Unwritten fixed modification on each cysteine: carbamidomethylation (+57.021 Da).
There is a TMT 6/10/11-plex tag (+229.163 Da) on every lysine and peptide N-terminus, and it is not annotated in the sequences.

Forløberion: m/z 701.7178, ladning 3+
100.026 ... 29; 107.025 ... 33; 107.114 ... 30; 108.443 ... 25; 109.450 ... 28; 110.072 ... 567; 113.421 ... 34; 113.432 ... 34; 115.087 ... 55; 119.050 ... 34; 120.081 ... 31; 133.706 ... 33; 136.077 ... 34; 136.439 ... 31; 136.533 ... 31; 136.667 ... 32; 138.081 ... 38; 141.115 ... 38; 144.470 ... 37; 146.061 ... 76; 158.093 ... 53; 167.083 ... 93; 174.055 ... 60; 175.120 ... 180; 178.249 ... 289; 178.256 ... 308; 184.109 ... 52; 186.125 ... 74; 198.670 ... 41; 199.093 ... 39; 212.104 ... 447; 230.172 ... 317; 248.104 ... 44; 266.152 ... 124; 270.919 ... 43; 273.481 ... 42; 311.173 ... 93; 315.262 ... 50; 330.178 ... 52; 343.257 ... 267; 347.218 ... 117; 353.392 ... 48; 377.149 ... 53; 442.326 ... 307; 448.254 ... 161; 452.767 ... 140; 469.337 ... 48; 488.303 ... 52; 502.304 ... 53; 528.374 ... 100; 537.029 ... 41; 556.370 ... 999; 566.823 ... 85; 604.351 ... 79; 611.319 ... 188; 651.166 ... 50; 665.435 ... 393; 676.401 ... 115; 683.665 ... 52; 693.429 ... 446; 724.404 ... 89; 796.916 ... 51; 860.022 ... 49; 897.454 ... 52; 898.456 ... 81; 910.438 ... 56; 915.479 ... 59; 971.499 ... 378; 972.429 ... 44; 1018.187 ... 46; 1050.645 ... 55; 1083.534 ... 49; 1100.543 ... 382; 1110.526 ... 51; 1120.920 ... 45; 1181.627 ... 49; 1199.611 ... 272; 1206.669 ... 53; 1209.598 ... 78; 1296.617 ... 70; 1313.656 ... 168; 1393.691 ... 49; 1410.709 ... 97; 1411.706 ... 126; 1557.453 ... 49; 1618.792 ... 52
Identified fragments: 556.370: b3, 110.072: immonium H, 212.104: internal-PN, 693.429: b4, 665.435: a4, 1100.543: y9, 971.499: y8, 230.172: cleaved tag, 442.326: b2, 1199.611: y10, 343.257: b1, 611.319: y5, 175.120: y1, 1313.656: y11, 448.254: y4, 452.767: b6(2+), 1411.706: y12 M+1, 347.218: b4(2+), 676.401: b4-NH3, 528.374: a3, 1410.709: y12, 311.173: internal-PNV, 724.404: y6, 566.823: b8(2+), 377.149: internal-EGW(kyn), 158.093: y1-NH3, 502.304: b7(2+), 897.454: y7-NH3, 330.178: y3-NH3, 184.109: internal-PN-CO, 315.262: a1, 1393.691: y12-NH3, 248.104: internal-GW(kyn), 136.077: immonium Y
Peptide: LVNHPNVEGW(kyn)LYTTAR [high, 90%]
Mods: oxidation to kynurenine on W10 | Monoisotopic mass: 2102.1112 Da | Error: +9.7 ppm | Explained intensity: 69% | Bonds covered: 12 of 15 | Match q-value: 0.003 | Protein match: RNA polymerase, sigma-24 subunit, ECF subfamily (Dhaf_3811, B8FRR7) | Organism: Desulfitobacterium hafniense | Precursor neutral mass: 2102.132 Da

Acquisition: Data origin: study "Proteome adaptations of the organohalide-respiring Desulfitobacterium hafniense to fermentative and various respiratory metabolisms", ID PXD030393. Taxon: Desulfitobacterium hafniense DCB-2. Sample conditions: strain: DCB-2; material: cells; extract: OFF-Gel peptide fraction; fraction: 09. The proteins underwent trypsin digestion. Recorded with HCD fragmentation (instrument: Orbitrap Fusion Lumos).